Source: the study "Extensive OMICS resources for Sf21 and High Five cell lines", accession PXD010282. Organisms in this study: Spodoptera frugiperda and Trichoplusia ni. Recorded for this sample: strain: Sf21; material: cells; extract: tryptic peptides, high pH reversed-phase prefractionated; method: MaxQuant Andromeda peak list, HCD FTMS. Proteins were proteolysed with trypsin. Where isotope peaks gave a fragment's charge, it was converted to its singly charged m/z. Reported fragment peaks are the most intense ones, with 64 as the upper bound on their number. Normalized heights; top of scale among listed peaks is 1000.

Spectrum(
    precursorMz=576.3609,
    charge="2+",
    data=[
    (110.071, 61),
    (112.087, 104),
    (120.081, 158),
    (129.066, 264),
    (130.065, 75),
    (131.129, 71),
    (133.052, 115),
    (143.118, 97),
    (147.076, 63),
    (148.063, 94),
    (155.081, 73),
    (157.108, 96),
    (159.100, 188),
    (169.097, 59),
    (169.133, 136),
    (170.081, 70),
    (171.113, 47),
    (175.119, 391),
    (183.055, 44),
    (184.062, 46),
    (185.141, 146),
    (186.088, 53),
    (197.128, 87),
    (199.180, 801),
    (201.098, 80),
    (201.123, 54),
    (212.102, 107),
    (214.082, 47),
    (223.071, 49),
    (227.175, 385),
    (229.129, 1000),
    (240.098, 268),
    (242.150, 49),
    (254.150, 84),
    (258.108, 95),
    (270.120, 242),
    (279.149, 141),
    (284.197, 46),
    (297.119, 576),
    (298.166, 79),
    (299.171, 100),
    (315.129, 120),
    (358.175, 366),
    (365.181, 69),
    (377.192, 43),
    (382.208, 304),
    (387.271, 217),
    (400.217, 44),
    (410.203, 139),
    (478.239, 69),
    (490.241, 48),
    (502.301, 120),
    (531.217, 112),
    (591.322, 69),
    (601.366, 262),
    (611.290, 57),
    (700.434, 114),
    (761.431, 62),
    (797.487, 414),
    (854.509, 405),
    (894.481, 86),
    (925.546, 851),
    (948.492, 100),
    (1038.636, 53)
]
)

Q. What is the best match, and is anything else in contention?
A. {"LLAGPVVDVLR": "99%"}

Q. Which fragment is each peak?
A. y1 +R (175.119) | y3 +VL (387.271) | y4 +D (502.301) | y5 +V (601.366) | y6 +V (700.434) | y7 +P (797.487) | y8 +G (854.509) | y9 +A (925.546) | y10 +L (1038.636) | b2 +LL (227.175) | y1-H2O (157.108) | a2 (199.180) | int(LAG) (242.150) | int(GPV) (254.150) | imm. R-NH3 (112.087)